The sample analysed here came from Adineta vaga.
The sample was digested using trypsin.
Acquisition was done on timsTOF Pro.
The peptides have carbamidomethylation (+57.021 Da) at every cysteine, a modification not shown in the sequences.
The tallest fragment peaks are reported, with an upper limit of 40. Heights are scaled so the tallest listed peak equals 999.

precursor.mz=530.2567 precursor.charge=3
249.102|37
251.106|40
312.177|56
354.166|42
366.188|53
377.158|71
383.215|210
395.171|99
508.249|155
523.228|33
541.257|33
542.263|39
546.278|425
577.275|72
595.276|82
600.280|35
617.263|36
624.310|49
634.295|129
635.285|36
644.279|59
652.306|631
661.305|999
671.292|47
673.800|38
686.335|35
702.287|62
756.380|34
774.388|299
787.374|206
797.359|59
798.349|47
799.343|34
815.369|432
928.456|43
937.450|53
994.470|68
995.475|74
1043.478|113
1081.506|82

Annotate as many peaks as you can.
mz,ion
249.102,b2-NH3
312.177,y2
366.188,y3-NH3
377.158,b3-H2O
383.215,y3
395.171,b3
508.249,b4
541.257,y9²⁺
546.278,y4
577.275,b5-H2O
595.276,b5
624.310,a6
634.295,b6-H2O
635.285,b6-NH3
644.279,y5-NH3
652.306,b6
661.305,y5
756.380,y6-H2O
774.388,y6
787.374,a7
797.359,b7-H2O
798.349,b7-NH3
815.369,b7
928.456,b8
937.450,y7
994.470,y8
995.475,y8 isotope
1043.478,b9
1081.506,y9

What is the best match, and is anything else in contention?
HQEISGYIDYAHR [near certain]

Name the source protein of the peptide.
Cilia- and flagella-associated protein 299 (EDS130_LOCUS15568, A0A814HRU5, Adineta ricciae), residues 121 to 133 (shared; other genes: 2).

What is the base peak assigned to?
m/z 661.305 corresponds to y5, i.e. the last 5 residues (DYAHR), charge 1+.